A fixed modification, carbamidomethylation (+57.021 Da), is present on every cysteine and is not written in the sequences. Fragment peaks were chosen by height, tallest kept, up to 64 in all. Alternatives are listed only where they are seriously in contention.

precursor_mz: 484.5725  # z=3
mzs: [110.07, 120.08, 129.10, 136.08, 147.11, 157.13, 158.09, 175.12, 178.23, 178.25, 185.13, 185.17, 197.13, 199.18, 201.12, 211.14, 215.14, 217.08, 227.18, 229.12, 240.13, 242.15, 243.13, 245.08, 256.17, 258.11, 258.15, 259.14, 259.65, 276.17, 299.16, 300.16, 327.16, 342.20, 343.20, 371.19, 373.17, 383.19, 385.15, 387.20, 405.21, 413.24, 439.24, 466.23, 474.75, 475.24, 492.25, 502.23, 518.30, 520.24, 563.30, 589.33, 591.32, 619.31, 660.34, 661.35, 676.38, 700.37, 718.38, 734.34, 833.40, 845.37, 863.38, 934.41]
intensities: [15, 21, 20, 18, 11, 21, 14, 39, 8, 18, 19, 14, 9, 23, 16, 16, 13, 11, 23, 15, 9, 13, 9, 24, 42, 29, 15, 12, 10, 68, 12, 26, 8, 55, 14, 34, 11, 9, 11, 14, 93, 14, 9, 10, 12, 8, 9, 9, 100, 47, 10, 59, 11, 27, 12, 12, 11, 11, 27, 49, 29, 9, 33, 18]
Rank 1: KEDFVDEALETR
Match probability: 99%
Monoisotopic mass: 1450.6940 Da; Intensity explained: 59%; Bonds covered: 10 of 11; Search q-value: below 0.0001; Measured neutral mass: 1450.696 Da; Residues the ladder does not order: K1-E2
Fragment assignments:
175.12  y1
276.17  y2
405.21  y3
518.30  y4
259.65  y4^2+
589.33  y5
718.38  y6
833.40  y7
258.15  b2
373.17  b3
520.24  b4
619.31  b5
734.34  b6
863.38  b7
934.41  b8
158.09  y1-17
259.14  y2-17
387.20  y3-18
700.37  y6-18
240.13  b2-18
502.23  b4-18
845.37  b7-18
157.13  internal AL-28
185.13  internal AL
215.14  internal LE-28
217.08  internal ED-28
243.13  internal LE
245.08  internal ED
120.08  immonium F

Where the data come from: Sample origin: Moorella thermoacetica ATCC 39073. Proteomics of the Moorella thermoacetica-CdS photosynthetic biohybrid system, aiming to clarify electron transport, CO2 fixation and energy production. Sample conditions: strain: ATCC 39073. The proteins were cleaved with trypsin. The instrument in this experiment was Orbitrap Fusion Lumos; ions were fragmented by HCD.